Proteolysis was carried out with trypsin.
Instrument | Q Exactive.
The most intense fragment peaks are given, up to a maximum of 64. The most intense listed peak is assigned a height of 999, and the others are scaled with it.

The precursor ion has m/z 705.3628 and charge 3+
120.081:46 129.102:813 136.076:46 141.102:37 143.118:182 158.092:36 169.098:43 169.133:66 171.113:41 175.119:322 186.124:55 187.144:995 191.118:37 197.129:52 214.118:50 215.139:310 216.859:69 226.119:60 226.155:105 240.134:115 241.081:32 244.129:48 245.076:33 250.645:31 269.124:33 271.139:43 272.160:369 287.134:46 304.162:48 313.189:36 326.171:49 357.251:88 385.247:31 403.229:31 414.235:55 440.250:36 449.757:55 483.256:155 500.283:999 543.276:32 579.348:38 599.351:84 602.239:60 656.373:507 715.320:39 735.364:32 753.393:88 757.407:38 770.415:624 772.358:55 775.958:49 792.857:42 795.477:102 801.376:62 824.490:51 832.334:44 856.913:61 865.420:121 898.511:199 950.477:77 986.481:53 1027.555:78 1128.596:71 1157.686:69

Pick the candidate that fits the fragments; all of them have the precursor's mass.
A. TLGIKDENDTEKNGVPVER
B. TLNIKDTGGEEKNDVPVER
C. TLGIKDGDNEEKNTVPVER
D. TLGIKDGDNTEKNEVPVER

A: TLGIKDENDTEKNGVPVER. Matches among the b and y ions: 20 for A, 9 for B, 12 for C and 12 for D.

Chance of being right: 99%
Marked peaks: 175.119 y1 +R, 304.162 y2 +E, 403.229 y3 +V, 500.283 y4 +P, 250.645 y4 2+, 599.351 y5 +V, 656.373 y6 +G, 770.415 y7 +N, 898.511 y8 +K, 449.757 y8 2+, 1027.555 y9 +E, 1128.596 y10 +T, 801.376 y14 2+, 865.420 y15 2+ +K, 950.477 y17 2+ +GI, 215.139 b2 +TL, 272.160 b3 +G, 385.247 b4 +I, 757.407 b7 +KDE, 986.481 b9 +ND, 158.092 y1-NH3, 287.134 y2-NH3, 483.256 y4-NH3, 753.393 y7-NH3, 792.857 y14-NH3 2+, 856.913 y15-NH3 2+, 197.129 b2-H2O, 187.144 a2, 357.251 a4, 143.118 int LG-CO, 171.113 int LG, 244.129 int KD, 245.076 int DE, 271.139 int NGV, 326.171 int PVE, 414.235 int GIKD